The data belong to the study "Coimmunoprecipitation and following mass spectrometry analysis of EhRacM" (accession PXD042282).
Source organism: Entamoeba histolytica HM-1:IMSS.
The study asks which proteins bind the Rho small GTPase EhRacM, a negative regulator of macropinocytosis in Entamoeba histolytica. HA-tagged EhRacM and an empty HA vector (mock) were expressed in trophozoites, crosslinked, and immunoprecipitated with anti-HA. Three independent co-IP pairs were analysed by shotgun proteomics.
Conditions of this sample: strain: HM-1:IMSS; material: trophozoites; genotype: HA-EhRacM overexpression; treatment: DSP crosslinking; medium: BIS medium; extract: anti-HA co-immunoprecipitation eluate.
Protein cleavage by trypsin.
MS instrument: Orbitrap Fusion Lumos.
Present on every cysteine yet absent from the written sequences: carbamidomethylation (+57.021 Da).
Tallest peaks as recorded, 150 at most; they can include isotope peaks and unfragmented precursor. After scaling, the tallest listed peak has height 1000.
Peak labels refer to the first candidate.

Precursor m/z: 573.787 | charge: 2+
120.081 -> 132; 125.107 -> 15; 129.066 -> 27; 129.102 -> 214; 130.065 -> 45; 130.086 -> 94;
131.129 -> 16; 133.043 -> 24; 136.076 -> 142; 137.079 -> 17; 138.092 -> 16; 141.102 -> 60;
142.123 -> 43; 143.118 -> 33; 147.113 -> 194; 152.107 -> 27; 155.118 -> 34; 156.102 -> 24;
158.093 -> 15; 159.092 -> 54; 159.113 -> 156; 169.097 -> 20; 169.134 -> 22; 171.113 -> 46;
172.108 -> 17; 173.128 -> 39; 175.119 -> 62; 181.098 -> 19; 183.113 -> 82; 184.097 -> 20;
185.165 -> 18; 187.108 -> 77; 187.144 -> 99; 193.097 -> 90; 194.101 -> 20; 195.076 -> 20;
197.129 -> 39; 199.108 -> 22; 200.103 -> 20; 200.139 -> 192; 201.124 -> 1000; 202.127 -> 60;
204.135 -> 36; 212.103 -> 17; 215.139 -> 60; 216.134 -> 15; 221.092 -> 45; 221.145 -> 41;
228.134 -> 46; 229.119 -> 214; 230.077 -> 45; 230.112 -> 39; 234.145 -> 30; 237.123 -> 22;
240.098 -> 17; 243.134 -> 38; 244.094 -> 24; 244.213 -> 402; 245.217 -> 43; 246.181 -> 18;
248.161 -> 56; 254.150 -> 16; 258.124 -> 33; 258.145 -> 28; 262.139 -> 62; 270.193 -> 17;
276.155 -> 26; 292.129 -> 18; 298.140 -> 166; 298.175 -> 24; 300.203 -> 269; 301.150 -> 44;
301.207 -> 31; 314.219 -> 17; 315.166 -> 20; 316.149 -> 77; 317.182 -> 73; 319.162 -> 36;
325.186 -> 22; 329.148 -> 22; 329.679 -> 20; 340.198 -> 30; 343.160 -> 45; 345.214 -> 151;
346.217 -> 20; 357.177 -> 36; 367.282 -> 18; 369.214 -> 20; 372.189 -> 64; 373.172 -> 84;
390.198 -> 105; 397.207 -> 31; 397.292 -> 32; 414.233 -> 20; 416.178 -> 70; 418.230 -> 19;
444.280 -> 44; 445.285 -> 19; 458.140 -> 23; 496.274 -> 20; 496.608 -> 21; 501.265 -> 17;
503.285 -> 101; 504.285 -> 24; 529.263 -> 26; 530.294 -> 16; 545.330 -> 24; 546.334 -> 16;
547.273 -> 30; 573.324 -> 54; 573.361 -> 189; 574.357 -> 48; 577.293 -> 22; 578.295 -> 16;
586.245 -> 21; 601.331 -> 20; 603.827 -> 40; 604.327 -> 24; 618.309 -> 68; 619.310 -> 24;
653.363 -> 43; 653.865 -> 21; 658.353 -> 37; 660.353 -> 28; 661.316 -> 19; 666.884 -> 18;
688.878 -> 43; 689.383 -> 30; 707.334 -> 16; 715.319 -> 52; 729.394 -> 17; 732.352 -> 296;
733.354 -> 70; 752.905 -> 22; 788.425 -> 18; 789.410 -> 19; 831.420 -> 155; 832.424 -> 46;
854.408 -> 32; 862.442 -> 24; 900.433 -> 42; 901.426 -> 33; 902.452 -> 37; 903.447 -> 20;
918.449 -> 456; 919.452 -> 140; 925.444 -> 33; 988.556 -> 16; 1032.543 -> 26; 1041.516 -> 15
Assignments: 129.102 is y1-H2O, 130.086 is y1-NH3, 147.113 is y1, 159.113 is int SV-CO, 169.097 is int SV-H2O, 187.108 is int SV, 201.124 is a2, 202.127 is a2 iso1, 229.119 is b2, 230.077 is int ND, 244.094 is int QD, 262.139 is y2, 298.140 is b3-H2O, 301.150 is int SVN, 316.149 is b3, 329.148 is int VND, 343.160 is int NDI, 357.177 is int DIQ, 372.189 is y3-H2O, 373.172 is y3-NH3, 390.198 is y3, 397.207 is b4-H2O, 414.233 is int LSVN, 416.178 is int SVND, 501.265 is a5, 503.285 is y4, 504.285 is y4 iso1, 529.263 is b5, 618.309 is y5, 619.310 is y5 iso1, 715.319 is y6-NH3, 732.352 is y6, 733.354 is y6 iso1, 831.420 is y7, 832.424 is y7 iso1, 901.426 is y8-NH3, 918.449 is y8, 919.452 is y8 iso1
Proposed sequence: DLSVNDIQDK 99%
Theoretical neutral mass: 1145.5564 Da
Intensity explained: 49%
Measured neutral mass: 1145.559 Da
Stretches of unproven order: D1-L2